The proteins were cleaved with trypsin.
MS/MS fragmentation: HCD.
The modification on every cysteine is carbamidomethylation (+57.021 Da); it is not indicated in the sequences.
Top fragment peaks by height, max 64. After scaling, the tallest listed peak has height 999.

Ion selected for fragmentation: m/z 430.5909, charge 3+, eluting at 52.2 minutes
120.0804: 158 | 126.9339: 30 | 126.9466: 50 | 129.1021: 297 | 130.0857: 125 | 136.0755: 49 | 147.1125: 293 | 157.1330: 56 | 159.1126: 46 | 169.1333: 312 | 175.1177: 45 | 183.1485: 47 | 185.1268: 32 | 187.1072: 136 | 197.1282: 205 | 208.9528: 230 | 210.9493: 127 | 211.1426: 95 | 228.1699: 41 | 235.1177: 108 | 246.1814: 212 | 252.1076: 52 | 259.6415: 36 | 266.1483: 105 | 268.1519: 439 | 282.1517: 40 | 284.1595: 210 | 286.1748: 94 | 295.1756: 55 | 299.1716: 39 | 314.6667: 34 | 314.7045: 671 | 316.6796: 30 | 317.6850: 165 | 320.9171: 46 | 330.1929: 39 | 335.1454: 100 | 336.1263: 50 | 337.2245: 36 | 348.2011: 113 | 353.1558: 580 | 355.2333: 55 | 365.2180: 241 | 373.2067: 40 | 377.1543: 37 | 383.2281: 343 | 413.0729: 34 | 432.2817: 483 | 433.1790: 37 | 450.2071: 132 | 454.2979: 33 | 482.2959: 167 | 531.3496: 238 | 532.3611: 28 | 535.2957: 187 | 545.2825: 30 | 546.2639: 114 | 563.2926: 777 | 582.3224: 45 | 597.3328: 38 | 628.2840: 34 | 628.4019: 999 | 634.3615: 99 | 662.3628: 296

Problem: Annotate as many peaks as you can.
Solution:
147.1125: y1 +K
246.1814: y2 +V
432.2817: y4 +SV
531.3496: y5 +V
628.4019: y6 +P
314.7045: y6^2+
353.1558: b3 +TNH
450.2071: b4 +P
563.2926: b5 +L
282.1517: b5^2+
662.3628: b6 +V
129.1021: y1-H2O
130.0857: y1-NH3
228.1699: y2-H2O
355.2333: y7-H2O^2+
335.1454: b3-H2O
336.1263: b3-NH3
433.1790: b4-NH3
545.2825: b5-H2O
546.2639: b5-NH3
535.2957: a5
634.3615: a6
159.1126: internal VS-CO
169.1333: internal VP-CO
183.1485: internal PL-CO
187.1072: internal VS
197.1282: internal VP
211.1426: internal PL
235.1177: internal HP
252.1076: internal NH
266.1483: internal PVS-H2O
284.1595: internal PVS
286.1748: internal VSV
348.2011: internal HPL
383.2281: internal VPVS
482.2959: internal PVSVV

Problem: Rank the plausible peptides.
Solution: TNHPLVPVSVVK
ID confidence: confident

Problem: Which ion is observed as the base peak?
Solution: m/z 628.4019 is assigned as y6, that is, the last 6 residues (PVSVVK), charge 1+.

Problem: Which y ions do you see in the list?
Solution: y1, y2, y4, y5 and y6.

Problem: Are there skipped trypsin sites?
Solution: Zero missed sites.